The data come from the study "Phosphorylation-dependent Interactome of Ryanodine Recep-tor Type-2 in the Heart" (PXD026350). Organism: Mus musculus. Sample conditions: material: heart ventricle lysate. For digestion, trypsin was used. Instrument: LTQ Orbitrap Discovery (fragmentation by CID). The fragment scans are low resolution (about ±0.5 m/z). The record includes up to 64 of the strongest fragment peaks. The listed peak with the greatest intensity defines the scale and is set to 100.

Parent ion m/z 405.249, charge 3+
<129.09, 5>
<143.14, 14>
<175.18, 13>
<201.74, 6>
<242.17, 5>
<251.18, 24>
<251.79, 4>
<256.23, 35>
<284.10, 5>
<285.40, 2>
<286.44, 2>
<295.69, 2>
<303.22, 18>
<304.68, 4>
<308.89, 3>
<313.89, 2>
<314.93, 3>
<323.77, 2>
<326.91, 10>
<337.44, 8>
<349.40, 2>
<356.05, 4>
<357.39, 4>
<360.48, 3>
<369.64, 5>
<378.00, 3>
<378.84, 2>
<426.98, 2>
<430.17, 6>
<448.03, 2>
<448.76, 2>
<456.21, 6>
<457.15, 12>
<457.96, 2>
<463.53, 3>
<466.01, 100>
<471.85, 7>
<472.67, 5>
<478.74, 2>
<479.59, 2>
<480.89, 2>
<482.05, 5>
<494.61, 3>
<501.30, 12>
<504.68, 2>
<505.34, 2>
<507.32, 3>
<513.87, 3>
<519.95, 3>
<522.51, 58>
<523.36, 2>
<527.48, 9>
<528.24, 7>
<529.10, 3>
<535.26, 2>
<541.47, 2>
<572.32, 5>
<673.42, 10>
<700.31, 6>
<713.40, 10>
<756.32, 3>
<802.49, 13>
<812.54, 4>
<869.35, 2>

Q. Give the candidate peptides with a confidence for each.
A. [Carbamidomethyl]-LIKEGDVVKR [0.85]

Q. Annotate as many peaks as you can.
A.
175.18  y1
303.22  y2
501.30  y4
251.18  y4 2+
308.89  y5 2+
673.42  y6
337.44  y6 2+
802.49  y7
466.01  y8 2+
522.51  y9 2+
541.47  b4
713.40  b6
812.54  b7
143.14  a1
256.23  a2

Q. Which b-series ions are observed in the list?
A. b4, b6 and b7.